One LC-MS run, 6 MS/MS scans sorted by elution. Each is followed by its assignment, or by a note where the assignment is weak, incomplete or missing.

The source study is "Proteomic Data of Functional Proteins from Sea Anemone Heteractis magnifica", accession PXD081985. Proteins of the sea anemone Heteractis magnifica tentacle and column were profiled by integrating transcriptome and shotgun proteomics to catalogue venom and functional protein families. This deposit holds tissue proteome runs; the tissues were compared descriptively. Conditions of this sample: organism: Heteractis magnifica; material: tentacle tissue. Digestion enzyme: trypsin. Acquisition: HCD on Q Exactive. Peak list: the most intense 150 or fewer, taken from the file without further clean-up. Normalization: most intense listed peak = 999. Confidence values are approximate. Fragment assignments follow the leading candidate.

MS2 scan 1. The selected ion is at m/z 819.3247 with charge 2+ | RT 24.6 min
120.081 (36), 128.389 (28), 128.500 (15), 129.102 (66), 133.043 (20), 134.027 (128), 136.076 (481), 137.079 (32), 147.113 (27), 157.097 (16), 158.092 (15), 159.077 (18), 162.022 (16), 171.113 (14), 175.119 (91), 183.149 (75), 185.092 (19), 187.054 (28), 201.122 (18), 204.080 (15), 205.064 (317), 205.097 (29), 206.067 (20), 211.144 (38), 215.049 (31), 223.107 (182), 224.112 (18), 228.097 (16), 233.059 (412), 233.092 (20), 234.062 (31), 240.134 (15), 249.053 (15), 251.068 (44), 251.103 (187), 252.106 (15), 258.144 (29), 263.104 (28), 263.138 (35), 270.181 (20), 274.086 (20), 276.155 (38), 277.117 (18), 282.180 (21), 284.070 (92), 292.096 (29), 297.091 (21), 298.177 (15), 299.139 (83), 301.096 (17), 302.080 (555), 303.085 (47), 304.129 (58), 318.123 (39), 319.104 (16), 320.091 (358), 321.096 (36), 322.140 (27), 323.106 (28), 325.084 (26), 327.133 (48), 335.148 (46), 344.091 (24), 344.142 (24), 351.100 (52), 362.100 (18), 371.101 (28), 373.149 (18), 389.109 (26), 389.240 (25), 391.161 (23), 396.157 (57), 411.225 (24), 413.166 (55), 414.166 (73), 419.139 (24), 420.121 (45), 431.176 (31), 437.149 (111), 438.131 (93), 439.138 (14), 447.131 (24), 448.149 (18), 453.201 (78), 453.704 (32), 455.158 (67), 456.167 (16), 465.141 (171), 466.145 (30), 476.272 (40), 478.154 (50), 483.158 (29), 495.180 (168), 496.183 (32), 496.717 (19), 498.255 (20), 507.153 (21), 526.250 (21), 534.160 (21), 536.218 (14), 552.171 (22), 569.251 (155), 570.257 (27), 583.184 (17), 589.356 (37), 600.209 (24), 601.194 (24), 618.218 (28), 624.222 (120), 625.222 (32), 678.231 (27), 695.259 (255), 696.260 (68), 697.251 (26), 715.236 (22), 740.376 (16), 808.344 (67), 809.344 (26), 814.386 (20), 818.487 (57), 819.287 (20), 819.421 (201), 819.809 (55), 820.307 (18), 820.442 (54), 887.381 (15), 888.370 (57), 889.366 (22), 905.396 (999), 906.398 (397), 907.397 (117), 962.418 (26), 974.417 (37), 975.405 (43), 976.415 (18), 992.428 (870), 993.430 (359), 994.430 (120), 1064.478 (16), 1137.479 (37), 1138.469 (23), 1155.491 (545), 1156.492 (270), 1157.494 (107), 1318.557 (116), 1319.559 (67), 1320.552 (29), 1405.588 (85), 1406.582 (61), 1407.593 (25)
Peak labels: 175.119 [y1], 335.148 [y2], 495.180 [y3], 624.222 [y4], 695.259 [y5], 808.344 [y6], 905.396 [y7], 453.201 [y7^2], 992.428 [y8], 496.717 [y8^2], 1155.491 [y9], 1318.557 [y10], 1405.588 [y11], 319.104 [b3], 158.092 [y1-17], 318.123 [y2-17], 478.154 [y3-17], 678.231 [y5-17], 396.157 [y6-17^2], 887.381 [y7-18], 888.370 [y7-17], 974.417 [y8-18], 975.405 [y8-17], 1137.479 [y9-18], 301.096 [b3-18], 133.043 [a1], 204.080 [a2], 157.097 [internal-SP-28], 159.077 [internal-AS], 183.149 [internal-PI-28], 185.092 [internal-SP], 211.144 [internal-PI], 223.107 [internal-SY-28], 233.092 [internal-SY-18], 251.103 [internal-SY], 282.180 [internal-PIA], 298.177 [internal-SPI], 299.139 [internal-YY-28], 304.129 [internal-ASY-18], 322.140 [internal-ASY], 327.133 [internal-YY], 411.225 [internal-PIAE], 414.166 [internal-SYY], 136.076 [imm. Y], 137.079 [imm. Y 13C], 224.112 [internal-SY-28 13C], 252.106 [internal-SY 13C], 453.704 [y7^2 13C], 496.183 [y3 13C], 625.222 [y4 13C], 696.260 [y5 13C], 809.344 [y6 13C], 889.366 [y7-17 13C], 906.398 [y7 13C], 907.397 [y7 13C2], 976.415 [y8-17 13C], 993.430 [y8 13C], 994.430 [y8 13C2], 1156.492 [y9 13C], 1157.494 [y9 13C2], 1319.559 [y10 13C], 1320.552 [y10 13C2], 1406.582 [y11 13C], 1407.593 [y11 13C2]
Candidates:
#1 C(cam)ASYYSPIAEC(cam)C(cam)R via the M+1 peak - 0.90
PTMs: carbamidomethylation on C1, carbamidomethylation on C11 and carbamidomethylation on C12
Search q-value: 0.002

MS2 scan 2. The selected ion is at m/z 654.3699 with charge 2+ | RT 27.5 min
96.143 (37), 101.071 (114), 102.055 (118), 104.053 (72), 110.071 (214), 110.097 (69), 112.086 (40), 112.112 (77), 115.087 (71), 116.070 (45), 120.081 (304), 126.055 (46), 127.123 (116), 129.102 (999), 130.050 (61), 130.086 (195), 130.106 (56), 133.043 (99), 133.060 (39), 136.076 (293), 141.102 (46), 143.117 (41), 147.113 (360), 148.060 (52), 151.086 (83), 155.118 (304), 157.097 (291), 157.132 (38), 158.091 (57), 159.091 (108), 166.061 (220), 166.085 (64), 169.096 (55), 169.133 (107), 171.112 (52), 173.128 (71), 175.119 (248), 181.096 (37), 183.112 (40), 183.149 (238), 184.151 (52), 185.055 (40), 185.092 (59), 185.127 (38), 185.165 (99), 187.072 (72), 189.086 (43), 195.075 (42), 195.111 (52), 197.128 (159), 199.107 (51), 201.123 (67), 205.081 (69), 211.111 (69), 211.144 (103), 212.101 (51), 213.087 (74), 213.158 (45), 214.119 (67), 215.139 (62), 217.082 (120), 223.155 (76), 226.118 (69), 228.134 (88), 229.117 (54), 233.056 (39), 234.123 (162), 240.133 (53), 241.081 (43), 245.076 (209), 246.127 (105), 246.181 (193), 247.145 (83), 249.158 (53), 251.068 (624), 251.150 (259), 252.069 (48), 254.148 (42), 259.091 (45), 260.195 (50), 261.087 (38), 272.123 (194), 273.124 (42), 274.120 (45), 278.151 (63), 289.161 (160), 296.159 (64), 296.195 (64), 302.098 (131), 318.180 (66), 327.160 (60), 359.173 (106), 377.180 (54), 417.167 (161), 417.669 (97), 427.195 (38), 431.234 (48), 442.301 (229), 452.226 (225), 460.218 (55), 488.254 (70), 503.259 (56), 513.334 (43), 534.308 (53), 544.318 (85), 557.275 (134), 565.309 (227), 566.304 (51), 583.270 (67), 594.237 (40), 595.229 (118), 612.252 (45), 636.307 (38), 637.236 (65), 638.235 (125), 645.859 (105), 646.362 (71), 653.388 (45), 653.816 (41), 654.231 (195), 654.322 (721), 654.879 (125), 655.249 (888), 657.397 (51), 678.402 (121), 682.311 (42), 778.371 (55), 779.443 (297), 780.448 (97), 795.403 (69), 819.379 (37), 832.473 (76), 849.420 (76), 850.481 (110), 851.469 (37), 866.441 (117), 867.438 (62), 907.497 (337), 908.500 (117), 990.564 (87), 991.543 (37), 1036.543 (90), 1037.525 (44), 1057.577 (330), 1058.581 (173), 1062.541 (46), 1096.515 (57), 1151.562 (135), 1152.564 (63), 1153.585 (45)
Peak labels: 147.113 [y1], 246.181 [y2], 442.301 [y4], 513.334 [y5], 990.564 [y9], 155.118 [b1], 318.180 [b2], 795.403 [b6], 866.441 [b7], 129.102 [y1-18], 130.086 [y1-17], 778.371 [b6-17], 849.420 [b7-17], 127.123 [a1], 645.859 [precursor-17^2], 136.076 [imm. Y], 130.106 [y1-18 13C], 646.362 [precursor-17^2 13C], 867.438 [b7 13C]
Candidates:
#1 (+26)-KYYSNLAPVVK - 0.65
#2 other - 0.35

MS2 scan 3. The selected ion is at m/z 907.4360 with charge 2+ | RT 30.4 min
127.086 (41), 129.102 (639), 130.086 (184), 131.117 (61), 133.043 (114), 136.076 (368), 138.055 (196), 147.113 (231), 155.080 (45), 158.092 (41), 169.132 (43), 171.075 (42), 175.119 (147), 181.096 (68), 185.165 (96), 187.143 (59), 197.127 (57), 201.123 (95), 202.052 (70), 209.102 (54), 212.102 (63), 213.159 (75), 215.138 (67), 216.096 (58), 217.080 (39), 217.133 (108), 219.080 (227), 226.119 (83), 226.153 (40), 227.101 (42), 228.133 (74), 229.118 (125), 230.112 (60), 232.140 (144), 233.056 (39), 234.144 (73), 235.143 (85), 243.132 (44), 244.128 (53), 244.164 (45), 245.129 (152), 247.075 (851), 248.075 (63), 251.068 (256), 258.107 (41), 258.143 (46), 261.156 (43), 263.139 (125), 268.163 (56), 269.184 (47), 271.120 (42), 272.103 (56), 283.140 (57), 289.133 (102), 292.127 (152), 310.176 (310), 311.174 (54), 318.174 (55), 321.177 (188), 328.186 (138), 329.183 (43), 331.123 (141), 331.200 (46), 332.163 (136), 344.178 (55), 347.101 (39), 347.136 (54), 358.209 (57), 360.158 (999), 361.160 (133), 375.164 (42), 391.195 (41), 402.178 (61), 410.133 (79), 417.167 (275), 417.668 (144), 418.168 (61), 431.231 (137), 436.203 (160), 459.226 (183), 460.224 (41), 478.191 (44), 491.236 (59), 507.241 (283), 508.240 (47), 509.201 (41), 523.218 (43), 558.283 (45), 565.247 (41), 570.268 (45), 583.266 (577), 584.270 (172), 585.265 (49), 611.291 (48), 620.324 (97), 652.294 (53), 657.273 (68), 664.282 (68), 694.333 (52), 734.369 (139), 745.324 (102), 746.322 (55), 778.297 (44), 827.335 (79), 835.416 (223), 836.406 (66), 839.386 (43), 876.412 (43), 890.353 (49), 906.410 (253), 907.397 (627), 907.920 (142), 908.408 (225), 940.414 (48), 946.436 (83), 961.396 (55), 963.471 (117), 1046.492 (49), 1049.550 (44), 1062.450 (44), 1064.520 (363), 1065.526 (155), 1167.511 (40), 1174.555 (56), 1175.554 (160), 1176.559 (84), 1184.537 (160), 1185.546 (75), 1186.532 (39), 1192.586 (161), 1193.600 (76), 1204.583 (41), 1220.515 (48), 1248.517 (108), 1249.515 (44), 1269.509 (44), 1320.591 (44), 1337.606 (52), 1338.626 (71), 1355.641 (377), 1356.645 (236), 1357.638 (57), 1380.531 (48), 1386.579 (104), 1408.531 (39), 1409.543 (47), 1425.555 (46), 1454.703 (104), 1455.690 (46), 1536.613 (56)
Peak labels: no ion series assigned
Candidates: no peptide assigned

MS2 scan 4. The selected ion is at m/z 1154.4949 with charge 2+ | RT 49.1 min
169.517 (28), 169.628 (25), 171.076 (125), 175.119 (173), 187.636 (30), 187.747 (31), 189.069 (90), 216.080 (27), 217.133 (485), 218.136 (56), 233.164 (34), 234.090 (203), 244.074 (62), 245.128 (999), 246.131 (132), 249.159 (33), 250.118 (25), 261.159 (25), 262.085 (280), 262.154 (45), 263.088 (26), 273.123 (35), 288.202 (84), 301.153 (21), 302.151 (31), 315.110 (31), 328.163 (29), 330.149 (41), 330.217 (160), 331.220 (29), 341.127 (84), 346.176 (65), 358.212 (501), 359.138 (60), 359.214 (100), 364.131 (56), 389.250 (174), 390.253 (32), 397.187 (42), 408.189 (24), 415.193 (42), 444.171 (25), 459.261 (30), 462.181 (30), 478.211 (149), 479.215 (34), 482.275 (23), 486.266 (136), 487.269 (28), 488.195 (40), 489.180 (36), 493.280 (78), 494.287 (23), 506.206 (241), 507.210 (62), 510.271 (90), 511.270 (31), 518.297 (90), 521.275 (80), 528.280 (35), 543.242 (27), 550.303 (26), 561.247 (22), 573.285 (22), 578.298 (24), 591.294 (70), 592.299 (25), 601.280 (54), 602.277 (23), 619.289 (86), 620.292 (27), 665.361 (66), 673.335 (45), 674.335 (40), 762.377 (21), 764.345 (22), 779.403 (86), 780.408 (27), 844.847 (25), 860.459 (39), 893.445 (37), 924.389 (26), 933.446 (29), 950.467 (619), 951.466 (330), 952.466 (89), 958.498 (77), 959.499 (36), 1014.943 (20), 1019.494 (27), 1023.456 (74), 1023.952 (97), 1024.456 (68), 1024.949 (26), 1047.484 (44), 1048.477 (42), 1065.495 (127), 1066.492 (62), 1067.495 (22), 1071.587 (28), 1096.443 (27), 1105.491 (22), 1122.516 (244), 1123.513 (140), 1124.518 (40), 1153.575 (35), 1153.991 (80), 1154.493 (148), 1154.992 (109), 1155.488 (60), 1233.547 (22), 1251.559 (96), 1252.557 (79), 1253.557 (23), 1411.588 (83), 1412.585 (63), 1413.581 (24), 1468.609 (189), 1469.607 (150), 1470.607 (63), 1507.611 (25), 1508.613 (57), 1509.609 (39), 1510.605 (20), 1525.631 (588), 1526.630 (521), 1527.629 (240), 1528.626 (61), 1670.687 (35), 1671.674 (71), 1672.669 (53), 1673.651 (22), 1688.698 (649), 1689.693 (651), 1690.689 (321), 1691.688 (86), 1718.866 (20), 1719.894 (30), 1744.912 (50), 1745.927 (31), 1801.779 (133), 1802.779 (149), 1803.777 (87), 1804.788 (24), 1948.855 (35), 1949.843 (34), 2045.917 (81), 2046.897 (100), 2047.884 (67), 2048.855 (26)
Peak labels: 175.119 [y1], 288.202 [y2], 389.250 [y3], 518.297 [y4], 665.361 [y5], 779.403 [y6], 893.445 [y7], 950.467 [y8], 1065.495 [y9], 1122.516 [y10], 1251.559 [y11], 1411.588 [y12], 1468.609 [y13], 1525.631 [y14], 1688.698 [y15], 844.847 [y15^2], 1801.779 [y16], 1948.855 [y17], 2045.917 [y18], 1023.456 [y18^2], 262.085 [b2], 359.138 [b3], 506.206 [b4], 619.289 [b5], 762.377 [y6-17], 933.446 [y8-17], 1047.484 [y9-18], 1105.491 [y10-17], 1233.547 [y11-18], 1507.611 [y14-18], 1508.613 [y14-17], 1670.687 [y15-18], 1671.674 [y15-17], 1014.943 [y18-17^2], 244.074 [b2-18], 341.127 [b3-18], 488.195 [b4-18], 601.280 [b5-18], 764.345 [b6-18], 234.090 [a2], 478.211 [a4], 591.294 [a5], 1153.991 [precursor^2], 217.133 [internal-PF-28], 233.164 [internal-FI-28], 245.128 [internal-PF], 261.159 [internal-FI], 328.163 [internal-TPF-18], 346.176 [internal-TPF], 358.212 [internal-PFI], 459.261 [internal-TPFI], 521.275 [internal-PFIY], 578.298 [internal-PFIYG], 218.136 [internal-PF-28 13C], 246.131 [internal-PF 13C], 263.088 [b2 13C], 359.214 [internal-PFI 13C], 390.253 [y3 13C], 479.215 [a4 13C], 507.210 [b4 13C], 592.299 [a5 13C], 620.292 [b5 13C], 780.408 [y6 13C], 951.466 [y8 13C], 952.466 [y8 13C2], 1023.952 [y18^2 13C], 1024.456 [y18^2 13C2], 1024.949 [y18^2 13C3], 1066.492 [y9 13C], 1067.495 [y9 13C2], 1123.513 [y10 13C], 1124.518 [y10 13C2], 1154.493 [precursor^2 13C], 1154.992 [precursor^2 13C2], 1155.488 [precursor^2 13C3], 1252.557 [y11 13C], 1253.557 [y11 13C2], 1412.585 [y12 13C], 1413.581 [y12 13C2], 1469.607 [y13 13C], 1470.607 [y13 13C2], 1509.609 [y14-17 13C], 1510.605 [y14-17 13C2], 1526.630 [y14 13C], 1527.629 [y14 13C2], 1528.626 [y14 13C3], 1672.669 [y15-17 13C], 1689.693 [y15 13C], 1690.689 [y15 13C2], 1691.688 [y15 13C3], 1802.779 [y16 13C], 1803.777 [y16 13C2], 1804.788 [y16 13C3], 1949.843 [y17 13C]
Candidates:
#1 C(cam)TPFIYGGC(cam)EGN(deam)GNNFETLR via the M+1 peak - 0.90
PTMs: carbamidomethylation on C1, carbamidomethylation on C9 and deamidation on N12

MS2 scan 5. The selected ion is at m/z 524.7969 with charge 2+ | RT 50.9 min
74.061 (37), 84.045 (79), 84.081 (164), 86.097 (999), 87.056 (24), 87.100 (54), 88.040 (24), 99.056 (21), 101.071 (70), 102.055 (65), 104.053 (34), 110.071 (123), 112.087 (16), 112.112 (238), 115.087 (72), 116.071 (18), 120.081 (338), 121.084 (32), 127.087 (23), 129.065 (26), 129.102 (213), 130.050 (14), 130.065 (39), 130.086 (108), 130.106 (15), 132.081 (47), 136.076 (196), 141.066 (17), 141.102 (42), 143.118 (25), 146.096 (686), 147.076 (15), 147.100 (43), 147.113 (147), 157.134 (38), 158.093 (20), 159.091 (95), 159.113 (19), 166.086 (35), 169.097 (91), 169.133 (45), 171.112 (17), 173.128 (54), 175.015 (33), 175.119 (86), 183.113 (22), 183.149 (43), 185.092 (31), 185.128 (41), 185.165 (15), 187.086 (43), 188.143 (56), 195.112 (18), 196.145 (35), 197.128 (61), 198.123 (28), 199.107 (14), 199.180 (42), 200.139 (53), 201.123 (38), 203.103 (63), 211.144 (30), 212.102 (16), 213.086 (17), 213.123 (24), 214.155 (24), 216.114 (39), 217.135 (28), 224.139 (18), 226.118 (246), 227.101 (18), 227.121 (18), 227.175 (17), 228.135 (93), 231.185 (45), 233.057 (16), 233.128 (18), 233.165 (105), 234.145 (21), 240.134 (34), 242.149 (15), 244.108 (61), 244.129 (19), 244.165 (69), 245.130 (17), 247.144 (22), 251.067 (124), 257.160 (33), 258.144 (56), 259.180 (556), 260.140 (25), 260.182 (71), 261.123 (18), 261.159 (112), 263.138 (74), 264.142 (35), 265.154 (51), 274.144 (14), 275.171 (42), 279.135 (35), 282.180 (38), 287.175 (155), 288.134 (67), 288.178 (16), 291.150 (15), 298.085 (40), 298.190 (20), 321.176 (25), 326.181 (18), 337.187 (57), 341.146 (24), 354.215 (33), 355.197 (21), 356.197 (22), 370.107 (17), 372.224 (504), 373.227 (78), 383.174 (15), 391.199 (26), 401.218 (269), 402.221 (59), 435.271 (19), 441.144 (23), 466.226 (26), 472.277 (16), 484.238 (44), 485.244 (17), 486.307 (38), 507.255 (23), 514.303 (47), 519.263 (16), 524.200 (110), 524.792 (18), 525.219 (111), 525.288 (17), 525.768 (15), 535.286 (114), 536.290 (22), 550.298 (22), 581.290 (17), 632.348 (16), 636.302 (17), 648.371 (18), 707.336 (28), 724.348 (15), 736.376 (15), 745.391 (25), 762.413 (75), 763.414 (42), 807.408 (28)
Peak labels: 147.113 [y1], 275.171 [y2], 372.224 [y3], 535.286 [y4], 648.371 [y5], 762.413 [y6], 287.175 [b2], 401.218 [b3], 514.303 [b4], 129.102 [y1-18], 130.086 [y1-17], 257.160 [y2-18], 258.144 [y2-17], 354.215 [y3-18], 355.197 [y3-17], 745.391 [y6-17], 112.112 [a1], 259.180 [a2], 486.307 [a4], 524.792 [precursor^2], 198.123 [internal-PQ-28], 200.139 [internal-NI-28], 226.118 [internal-PQ], 228.135 [internal-NI], 233.128 [internal-YP-28], 261.123 [internal-YP], 391.199 [internal-NIY], 84.045 [imm. Q-17], 84.081 [imm. K-17], 86.097 [imm. L/I], 87.056 [imm. N], 101.071 [imm. Q], 120.081 [imm. F], 136.076 [imm. Y], 87.100 [imm. L/I 13C], 121.084 [imm. F 13C], 227.121 [internal-PQ 13C], 260.182 [a2 13C], 288.178 [b2 13C], 373.227 [y3 13C], 402.221 [b3 13C], 536.290 [y4 13C], 763.414 [y6 13C]
Candidates:
#1 (+26)-IFNIYPQK - 0.90
PTMs: an acetaldehyde adduct on the N-terminus
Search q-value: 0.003

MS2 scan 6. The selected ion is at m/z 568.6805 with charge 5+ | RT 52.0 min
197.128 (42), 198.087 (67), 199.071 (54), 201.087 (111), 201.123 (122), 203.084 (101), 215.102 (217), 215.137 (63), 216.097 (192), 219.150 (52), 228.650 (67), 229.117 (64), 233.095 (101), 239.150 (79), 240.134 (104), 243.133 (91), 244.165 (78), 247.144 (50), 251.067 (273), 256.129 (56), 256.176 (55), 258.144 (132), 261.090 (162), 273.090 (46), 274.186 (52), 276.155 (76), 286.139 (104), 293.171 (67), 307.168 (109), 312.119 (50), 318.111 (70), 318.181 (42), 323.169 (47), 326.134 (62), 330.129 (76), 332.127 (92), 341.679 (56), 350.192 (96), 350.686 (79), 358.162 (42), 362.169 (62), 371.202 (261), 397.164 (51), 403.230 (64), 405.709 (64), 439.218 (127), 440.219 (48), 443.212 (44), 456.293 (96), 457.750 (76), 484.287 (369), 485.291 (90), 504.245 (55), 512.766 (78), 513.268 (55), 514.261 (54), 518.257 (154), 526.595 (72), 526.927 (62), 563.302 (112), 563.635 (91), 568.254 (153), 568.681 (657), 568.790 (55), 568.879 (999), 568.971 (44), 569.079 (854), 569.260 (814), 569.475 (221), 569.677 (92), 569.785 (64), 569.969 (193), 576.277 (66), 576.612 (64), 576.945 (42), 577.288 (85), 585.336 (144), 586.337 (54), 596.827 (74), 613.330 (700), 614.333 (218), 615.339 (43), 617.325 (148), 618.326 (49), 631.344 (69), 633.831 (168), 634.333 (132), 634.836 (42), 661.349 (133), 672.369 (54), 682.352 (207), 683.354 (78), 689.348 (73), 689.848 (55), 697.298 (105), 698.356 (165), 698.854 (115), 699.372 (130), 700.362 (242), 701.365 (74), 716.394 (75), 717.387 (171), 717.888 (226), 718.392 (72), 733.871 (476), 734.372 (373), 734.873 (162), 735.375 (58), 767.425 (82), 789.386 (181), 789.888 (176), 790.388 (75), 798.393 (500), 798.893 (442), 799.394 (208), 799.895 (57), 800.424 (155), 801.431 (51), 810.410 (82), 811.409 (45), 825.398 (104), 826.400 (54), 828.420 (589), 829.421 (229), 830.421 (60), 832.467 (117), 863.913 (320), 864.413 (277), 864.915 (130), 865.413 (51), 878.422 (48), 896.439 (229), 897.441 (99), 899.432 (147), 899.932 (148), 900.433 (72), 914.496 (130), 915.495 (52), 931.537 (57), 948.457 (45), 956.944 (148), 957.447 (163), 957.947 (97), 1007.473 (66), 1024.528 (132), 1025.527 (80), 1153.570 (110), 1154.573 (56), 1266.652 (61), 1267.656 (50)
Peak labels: 276.155 [y2], 439.218 [y3], 863.913 [y14^2], 576.277 [y14^3], 899.432 [y15^2], 956.944 [y16^2], 256.176 [b2], 371.202 [b3], 484.287 [b4], 613.330 [b5], 307.168 [b5^2], 700.362 [b6], 350.686 [b6^2], 828.420 [b7], 258.144 [y2-18], 239.150 [b2-17], 682.352 [b6-18], 341.679 [b6-18^2], 810.410 [b7-18], 405.709 [b7-18^2], 456.293 [a4], 585.336 [a5], 672.369 [a6], 800.424 [a7], 568.681 [precursor^5], 286.139 [internal-VDA], 358.162 [internal-DLE], 514.261 [internal-RDLE], 440.219 [y3 13C], 485.291 [b4 13C], 568.879 [precursor^5 13C], 569.079 [precursor^5 13C2], 576.612 [y14^3 13C], 576.945 [y14^3 13C2], 586.337 [a5 13C], 614.333 [b5 13C], 615.339 [b5 13C2], 683.354 [b6-18 13C], 701.365 [b6 13C], 801.431 [a7 13C], 811.409 [b7-18 13C], 829.421 [b7 13C], 830.421 [b7 13C2], 864.413 [y14^2 13C], 864.915 [y14^2 13C2], 865.413 [y14^2 13C3], 899.932 [y15^2 13C], 900.433 [y15^2 13C2], 957.447 [y16^2 13C], 957.947 [y16^2 13C2]
Candidates:
#1 VRDLESQVDAM(ox)EAE(me)LENAKLEYEK - 0.10
#2 VRDLESQVDAM(ox)EAELE(me)NAKLEYEK - 0.10
#3 VRDLESQVDAM(ox)EAELENAKLE(me)YEK - 0.10
#4 VRDLESQVDAM(ox)E(me)AELENAKLEYEK - 0.10
#5 other - 0.60
Positional isomers that this scan does not fully resolve.